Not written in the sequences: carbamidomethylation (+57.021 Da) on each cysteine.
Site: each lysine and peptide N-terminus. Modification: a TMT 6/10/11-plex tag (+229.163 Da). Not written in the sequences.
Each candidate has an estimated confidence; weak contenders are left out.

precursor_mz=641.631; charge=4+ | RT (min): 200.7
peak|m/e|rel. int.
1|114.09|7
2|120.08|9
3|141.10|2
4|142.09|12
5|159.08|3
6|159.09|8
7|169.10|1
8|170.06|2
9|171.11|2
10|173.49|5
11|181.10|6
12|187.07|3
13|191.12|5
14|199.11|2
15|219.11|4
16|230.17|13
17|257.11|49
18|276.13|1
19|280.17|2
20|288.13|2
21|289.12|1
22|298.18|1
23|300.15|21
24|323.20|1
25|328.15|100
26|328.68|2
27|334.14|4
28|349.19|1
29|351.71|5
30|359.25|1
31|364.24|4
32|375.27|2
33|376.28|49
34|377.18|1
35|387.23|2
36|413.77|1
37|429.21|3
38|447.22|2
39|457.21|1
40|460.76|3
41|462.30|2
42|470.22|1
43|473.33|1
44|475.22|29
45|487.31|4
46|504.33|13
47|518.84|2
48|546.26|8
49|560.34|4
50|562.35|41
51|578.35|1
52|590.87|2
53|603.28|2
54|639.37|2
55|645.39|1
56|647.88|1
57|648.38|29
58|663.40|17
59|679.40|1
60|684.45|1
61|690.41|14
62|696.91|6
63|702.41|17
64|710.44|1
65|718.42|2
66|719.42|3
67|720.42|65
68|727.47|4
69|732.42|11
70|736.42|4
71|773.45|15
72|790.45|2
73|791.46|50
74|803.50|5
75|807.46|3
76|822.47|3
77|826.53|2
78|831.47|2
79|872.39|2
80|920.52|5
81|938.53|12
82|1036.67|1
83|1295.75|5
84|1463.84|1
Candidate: LRLDVPISGDPAPTVIWQK
Posterior probability: 99%
PTMs: only the fixed ones
Monoisotopic mass: 2562.4939 Da
Matched intensity: 31%
Cleavages seen: 14 of 18
Peak annotations: y1 at 376.28; b8 2+ at 562.35; b10 2+ at 648.38; y3 at 690.41; y2 at 504.33; intact tag at 230.17; b12 2+ at 732.42; immonium W at 159.09; b11 2+ at 696.91; y4 at 803.50; b10 at 1295.75; y2-NH3 at 487.31; b4 2+ at 364.24; b4 at 727.47; b14-H2O 2+ at 822.47; b5 at 826.53; b7 2+ at 518.84; internal PIS-H2O at 280.17; b6 2+ at 462.30; b9 2+ at 590.87; b14 2+ at 831.47; b10-H2O 2+ at 639.37; internal PIS at 298.18; b4-NH3 at 710.44; b5 2+ at 413.77; b12 at 1463.84; internal PISGD at 470.22; y1-NH3 at 359.25; b7 at 1036.67

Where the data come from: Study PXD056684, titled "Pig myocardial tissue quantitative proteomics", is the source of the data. Taxon: Sus scrofa domesticus. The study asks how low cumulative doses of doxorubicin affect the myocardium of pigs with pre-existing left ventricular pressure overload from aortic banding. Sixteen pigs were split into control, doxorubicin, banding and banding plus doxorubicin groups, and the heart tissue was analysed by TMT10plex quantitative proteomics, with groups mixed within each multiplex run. Experimental condition: strain: Large White; material: myocardial tissue. Proteolysis was carried out with trypsin. Spectra were recorded on Orbitrap Fusion using HCD fragmentation.